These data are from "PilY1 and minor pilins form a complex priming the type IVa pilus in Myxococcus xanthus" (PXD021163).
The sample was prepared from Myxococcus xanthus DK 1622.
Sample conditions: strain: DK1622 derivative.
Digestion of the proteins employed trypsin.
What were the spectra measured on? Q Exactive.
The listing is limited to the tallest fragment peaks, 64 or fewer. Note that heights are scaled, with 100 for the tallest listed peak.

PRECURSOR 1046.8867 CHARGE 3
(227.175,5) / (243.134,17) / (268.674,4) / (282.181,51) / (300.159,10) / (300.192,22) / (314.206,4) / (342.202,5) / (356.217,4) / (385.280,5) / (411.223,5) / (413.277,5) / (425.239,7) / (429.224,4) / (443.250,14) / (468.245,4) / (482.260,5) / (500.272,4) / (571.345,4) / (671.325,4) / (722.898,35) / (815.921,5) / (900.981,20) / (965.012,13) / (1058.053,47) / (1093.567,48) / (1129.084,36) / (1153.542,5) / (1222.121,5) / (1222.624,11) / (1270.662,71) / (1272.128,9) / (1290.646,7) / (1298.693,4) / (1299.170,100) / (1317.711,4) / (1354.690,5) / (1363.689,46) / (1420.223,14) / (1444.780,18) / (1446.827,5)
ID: VSILEGPWAAWQGLADGLRGEGVQVSSVTR
How sure: probable, 90%
Also possible: -
Mods: none
Explained intensity: 88%
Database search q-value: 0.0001
Measured neutral mass: 3137.638 Da
Order not fixed by the main ion series: V1-I3, G13-L14, A15-D16, G17-R30
What each peak is:
- 1299.170: y25 2+
- 1270.662: y24 2+
- 282.181: b3-H2O
- 1093.567: y21 2+
- 1058.053: y20 2+
- 1363.689: y26 2+
- 1129.084: y22 2+
- 722.898: y14 2+
- 300.192: b3
- 900.981: y18 2+
- 1444.780: y14
- 243.134: internal LE
- 1420.223: y27 2+
- 443.250: internal SILE
- 965.012: y19 2+
- 1222.624: y23 2+ isotope
- 1290.646: y25-NH3 2+
- 385.280: a4
- 1222.121: y23 2+
- 815.921: y16 2+
- 227.175: internal IL
- 413.277: b4
- 1354.690: y26-H2O 2+
- 356.217: internal ILE
- 314.206: internal SIL